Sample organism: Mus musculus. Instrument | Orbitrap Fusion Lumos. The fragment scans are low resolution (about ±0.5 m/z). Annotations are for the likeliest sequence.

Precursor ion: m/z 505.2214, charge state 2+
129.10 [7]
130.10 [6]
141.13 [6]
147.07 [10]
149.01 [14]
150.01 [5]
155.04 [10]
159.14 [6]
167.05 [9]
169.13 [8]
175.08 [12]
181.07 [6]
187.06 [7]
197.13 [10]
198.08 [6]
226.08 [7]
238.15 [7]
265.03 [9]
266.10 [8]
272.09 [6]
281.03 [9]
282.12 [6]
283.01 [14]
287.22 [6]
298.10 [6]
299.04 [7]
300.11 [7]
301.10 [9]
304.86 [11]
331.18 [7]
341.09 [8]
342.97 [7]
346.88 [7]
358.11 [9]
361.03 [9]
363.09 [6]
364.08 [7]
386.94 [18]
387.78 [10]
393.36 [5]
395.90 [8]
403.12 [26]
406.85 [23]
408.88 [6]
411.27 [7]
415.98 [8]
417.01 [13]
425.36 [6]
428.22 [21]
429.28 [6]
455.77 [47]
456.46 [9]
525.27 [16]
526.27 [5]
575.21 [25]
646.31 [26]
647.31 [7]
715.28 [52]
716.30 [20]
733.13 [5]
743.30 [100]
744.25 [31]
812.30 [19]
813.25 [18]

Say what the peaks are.
y1 175.08 | y3 403.12 | y5 575.21 | y6 646.31 | y7 813.25 | b2 197.13 | b3 364.08 | y7-H3PO4 715.28 | y7-H3PO4 2+ 358.11 | y8-H3PO4 812.30 | a2 169.13 | p-H3PO4 2+ 456.46 | y6 iso1 647.31 | y7-H3PO4 iso1 716.30

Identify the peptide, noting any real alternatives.
VPS[Phospho]AGDVER
Assignment confidence: 99%